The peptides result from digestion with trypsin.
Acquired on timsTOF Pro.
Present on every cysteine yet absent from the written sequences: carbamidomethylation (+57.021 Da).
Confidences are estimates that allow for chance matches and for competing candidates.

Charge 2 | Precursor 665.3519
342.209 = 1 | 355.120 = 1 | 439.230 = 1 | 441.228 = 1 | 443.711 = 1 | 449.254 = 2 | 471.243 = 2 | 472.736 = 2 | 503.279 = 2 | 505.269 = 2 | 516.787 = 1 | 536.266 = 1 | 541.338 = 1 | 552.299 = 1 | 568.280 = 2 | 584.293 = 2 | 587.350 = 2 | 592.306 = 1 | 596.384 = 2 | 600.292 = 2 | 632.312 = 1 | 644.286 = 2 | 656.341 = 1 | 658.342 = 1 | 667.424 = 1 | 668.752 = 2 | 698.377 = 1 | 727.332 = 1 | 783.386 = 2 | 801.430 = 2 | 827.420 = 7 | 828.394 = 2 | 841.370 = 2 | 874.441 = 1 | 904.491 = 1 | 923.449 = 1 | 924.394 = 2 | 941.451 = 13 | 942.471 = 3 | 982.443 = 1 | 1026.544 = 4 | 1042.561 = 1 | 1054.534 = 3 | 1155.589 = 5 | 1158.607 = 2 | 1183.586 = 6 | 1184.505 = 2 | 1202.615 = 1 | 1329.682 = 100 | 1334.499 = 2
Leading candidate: IADRIEENLEK (prob. 99%)
Theoretical neutral mass: 1328.6936 Da
Bonds covered: 6 of 10
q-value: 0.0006
Stretches of unproven order: I1-R4, I5-E6
Fragment matches:
1329.682	precursor
941.451	b8
827.420	b7
1183.586	b10
1155.589	a10
1026.544	a9
1054.534	b9
503.279	y4
600.292	y10-NH3²⁺
471.243	b8²⁺
698.377	b6
656.341	precursor-H2O²⁺
923.449	b8-H2O
632.312	y5
552.299	b5-NH3
592.306	b10²⁺
439.230	b4-NH3
874.441	y7